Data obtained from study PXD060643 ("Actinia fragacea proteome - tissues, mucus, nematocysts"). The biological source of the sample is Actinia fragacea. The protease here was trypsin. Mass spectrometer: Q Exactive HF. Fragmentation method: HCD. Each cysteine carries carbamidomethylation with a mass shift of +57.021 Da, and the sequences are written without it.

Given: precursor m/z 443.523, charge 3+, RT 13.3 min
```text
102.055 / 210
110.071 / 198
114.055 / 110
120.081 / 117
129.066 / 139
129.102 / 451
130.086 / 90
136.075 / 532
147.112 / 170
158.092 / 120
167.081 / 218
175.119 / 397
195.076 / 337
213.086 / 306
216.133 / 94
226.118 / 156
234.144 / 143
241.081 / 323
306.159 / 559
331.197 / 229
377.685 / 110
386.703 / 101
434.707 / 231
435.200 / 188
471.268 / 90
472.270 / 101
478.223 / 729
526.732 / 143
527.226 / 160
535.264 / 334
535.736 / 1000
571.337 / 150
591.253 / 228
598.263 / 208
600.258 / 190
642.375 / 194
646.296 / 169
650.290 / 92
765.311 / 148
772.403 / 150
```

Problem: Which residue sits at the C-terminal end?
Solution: Arginine, R.

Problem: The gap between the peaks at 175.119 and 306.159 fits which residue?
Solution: Peak-to-peak difference 131.040; matches methionine (M), residue mass 131.040.

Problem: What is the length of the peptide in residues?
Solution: Number of residues: 10.

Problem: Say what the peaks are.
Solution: 175.119 is y1 +R | 306.159 is y2 +M | 435.200 is y3 +E | 598.263 is y4 +Y | 377.685 is y5++ +R | 434.707 is y6++ +N | 478.223 is y7++ +S | 535.736 is y8++ +D | 600.258 is y9++ +E | 158.092 is y1-NH3 | 526.732 is y8-H2O++ | 527.226 is y8-NH3++ | 591.253 is y9-H2O++ | 241.081 is b2-H2O | 102.055 is a1 | 136.075 is Y immonium

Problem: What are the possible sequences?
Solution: EEDSNRYEMR
Estimated confidence: 0.99

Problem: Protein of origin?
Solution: Uncharacterized protein LOC116286621 (LOC116286621, A0A6P8GZW3, Actinia tenebrosa), residues 115 to 124.